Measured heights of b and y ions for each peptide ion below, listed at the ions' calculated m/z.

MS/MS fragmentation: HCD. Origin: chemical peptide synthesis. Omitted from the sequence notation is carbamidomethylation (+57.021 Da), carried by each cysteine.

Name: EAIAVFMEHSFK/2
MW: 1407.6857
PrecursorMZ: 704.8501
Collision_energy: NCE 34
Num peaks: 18
147.1128 21 y_1+
201.0870 88 b_2+
294.1812 6 y_2+
314.1711 39 b_3+
381.2133 21 y_3+
385.2082 30 b_4+
463.2155 10 y_7++
484.2766 3 b_5+
512.7497 7 y_8++
518.2722 37 y_4+
631.3450 5 b_6+
640.3288 4 y_11++
647.3148 19 y_5+
778.3552 33 y_6+
925.4236 100 y_7+
1024.4921 50 y_8+
1095.5292 74 y_9+
1208.6133 9 y_10+

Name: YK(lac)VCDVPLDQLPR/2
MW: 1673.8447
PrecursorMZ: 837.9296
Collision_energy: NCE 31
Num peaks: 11
175.1190 31 y_1+
272.1717 100 y_2+
364.1867 63 b_2+
385.2558 28 y_3+
463.2551 16 b_3+
513.3143 16 y_4+
738.3127 1 b_5+
750.8738 3 b_12++
937.5466 8 y_8+
1052.5735 10 y_9+
1162.5449 1 b_9+

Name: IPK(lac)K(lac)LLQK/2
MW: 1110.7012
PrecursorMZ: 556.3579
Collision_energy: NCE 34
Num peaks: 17
147.1128 12 y_1+
211.1441 3 b_2+
275.1714 5 y_2+
306.1918 1 b_4++
362.7338 1 b_5++
388.2554 4 y_3+
411.2602 4 b_3+
451.2895 1 y_6++
499.8159 100 y_7++
501.3395 5 y_4+
611.3763 18 b_4+
701.4556 12 y_5+
724.4603 16 b_5+
837.5444 3 b_6+
901.5717 15 y_6+
965.6030 1 b_7+
998.6245 19 y_7+

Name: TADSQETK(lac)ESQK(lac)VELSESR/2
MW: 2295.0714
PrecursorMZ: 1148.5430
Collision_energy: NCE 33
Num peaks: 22
173.0921 18 b_2+
175.1190 17 y_1+
262.1510 52 y_2+
288.1190 20 b_3+
375.1510 7 b_4+
391.1936 19 y_3+
478.2256 68 y_4+
503.2096 6 b_5+
591.3097 55 y_5+
632.2522 14 b_6+
720.3522 95 y_6+
733.2999 9 b_7+
819.4207 50 y_7+
933.4160 9 b_8+
1019.5367 44 y_8+
1062.4586 10 b_9+
1147.5953 20 y_9+
1234.6273 100 y_10+
1363.6699 85 y_11+
1563.7860 41 y_12+
1664.8337 39 y_13+
1793.8763 21 y_14+

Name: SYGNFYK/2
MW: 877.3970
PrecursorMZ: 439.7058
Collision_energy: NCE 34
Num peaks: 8
147.1128 68 y_1+
251.1026 11 b_2+
310.1761 61 y_2+
396.1898 5 y_6++
457.2445 23 y_3+
571.2875 6 y_4+
628.3090 100 y_5+
791.3723 9 y_6+